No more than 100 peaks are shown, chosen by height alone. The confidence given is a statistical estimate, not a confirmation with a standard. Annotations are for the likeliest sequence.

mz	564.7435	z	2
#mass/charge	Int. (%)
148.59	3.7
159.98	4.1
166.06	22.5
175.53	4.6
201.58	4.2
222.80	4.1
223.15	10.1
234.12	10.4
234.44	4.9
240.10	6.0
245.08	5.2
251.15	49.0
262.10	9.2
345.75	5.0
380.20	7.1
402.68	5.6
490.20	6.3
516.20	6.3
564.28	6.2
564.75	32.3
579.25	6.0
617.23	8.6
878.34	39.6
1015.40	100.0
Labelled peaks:
262.10  y2 +QD
878.34  y7
1015.40  y8 +H
251.15  b2 +LH
380.20  b3 +E
245.08  y2-NH3
223.15  a2
564.75  parent++
Possible identities:
1) LHEDDKEQD (confidence 98%)
PTMs: none | Calculated monoisotopic mass: 1127.4731 Da | Precursor mass error: -0.6 ppm | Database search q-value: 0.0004 | Measured neutral mass: 1127.472 Da | Stretches of unproven order: D4-E7, Q8-D9

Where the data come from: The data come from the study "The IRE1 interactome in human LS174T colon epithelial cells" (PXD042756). Species sampled: Homo sapiens. Sample conditions: strain: LS174T; material: colon epithelial cell line. The digesting enzyme was trypsin. The instrument used was Q Exactive. Processing: isotope clusters collapsed and converted to charge 1; other peaks left as measured.